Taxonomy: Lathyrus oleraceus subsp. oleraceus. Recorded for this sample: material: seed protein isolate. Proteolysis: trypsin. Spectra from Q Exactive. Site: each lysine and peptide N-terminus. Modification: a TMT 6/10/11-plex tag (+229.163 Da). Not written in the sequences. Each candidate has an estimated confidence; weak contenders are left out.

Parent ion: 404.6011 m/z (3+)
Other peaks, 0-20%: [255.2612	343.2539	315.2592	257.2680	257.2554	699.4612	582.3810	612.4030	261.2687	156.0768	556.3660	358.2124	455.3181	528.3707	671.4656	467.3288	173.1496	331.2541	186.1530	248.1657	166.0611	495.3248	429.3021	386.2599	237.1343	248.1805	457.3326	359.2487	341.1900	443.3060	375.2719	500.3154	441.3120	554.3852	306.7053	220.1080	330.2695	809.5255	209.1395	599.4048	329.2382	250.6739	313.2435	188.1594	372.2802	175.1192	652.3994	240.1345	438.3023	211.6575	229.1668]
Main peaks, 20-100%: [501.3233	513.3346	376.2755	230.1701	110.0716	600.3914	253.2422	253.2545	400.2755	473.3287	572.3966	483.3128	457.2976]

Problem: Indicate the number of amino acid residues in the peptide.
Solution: It contains 7 residues.

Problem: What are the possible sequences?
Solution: LGTVVHK [99%]

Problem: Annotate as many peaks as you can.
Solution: {"501.3233": "b3", "513.3346": "y2", "376.2755": "y1", "230.1701": "tag ion", "110.0716": "imm. H", "600.3914": "b4", "400.2755": "b2", "473.3287": "a3", "572.3966": "a4", "483.3128": "b3-H2O", "343.2539": "b1", "315.2592": "a1", "699.4612": "b5", "582.3810": "b4-H2O", "612.4030": "y3", "671.4656": "a5", "495.3248": "y2-H2O", "237.1343": "internal-VH", "359.2487": "y1-NH3", "306.7053": "y3++", "209.1395": "internal-VH-CO", "372.2802": "a2"}

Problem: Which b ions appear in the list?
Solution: b1, b2, b3, b4 and b5.

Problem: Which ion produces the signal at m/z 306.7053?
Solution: That's y3++ at m/z 306.7053, in other words the last 3 residues (VHK), charge 2+.